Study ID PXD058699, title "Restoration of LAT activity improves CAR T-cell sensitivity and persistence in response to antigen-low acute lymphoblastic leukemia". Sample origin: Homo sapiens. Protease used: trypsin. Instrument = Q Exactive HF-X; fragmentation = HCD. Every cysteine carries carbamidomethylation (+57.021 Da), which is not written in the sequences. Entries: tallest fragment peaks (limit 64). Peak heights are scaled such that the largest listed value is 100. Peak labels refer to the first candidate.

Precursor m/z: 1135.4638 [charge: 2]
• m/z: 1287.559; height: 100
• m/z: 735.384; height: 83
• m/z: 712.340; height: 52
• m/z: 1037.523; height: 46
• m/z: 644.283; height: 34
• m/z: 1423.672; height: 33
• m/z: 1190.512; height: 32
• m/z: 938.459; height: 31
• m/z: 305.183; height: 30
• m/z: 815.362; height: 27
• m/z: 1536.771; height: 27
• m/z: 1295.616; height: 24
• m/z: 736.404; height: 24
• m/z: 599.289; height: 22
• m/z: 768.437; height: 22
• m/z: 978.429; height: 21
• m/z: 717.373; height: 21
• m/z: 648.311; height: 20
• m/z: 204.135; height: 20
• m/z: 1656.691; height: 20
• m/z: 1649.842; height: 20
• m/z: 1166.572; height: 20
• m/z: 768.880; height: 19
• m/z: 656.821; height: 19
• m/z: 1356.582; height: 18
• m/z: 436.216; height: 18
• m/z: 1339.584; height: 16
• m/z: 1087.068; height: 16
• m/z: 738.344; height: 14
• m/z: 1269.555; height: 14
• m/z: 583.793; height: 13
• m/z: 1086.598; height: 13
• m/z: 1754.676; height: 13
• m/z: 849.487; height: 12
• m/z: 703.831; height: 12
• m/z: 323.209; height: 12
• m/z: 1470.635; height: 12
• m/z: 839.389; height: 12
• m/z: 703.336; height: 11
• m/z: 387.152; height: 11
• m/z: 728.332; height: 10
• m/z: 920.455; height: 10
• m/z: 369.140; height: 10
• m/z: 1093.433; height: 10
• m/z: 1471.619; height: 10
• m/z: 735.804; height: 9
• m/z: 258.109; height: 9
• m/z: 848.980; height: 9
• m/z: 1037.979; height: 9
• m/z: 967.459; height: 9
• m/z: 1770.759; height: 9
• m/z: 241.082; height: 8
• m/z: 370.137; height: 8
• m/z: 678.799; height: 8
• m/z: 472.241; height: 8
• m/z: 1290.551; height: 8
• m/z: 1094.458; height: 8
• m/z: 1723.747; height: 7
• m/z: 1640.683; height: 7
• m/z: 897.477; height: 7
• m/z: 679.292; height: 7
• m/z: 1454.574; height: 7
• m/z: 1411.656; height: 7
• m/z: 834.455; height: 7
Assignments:
735.384  y7
834.455  y8 +V
1411.656  y13
717.373  y7-H2O
1723.747  y16-H3PO4
967.459  y18-H3PO4^2
Proposed sequence: AS[+79.9663]PIT[+79.9663]NDGEDEFVPSDGLDK[+4.0251], 90%
Mods: phosphorylation on S2, phosphorylation on T5 and a SILAC label on K20
Monoisotopic mass: 2268.9014 Da
Matched intensity: 11%
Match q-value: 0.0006
Protein match: DNA topoisomerase 2-beta (TOP2B, Q02880)
Residues: 1399-1418
Taxon: Homo sapiens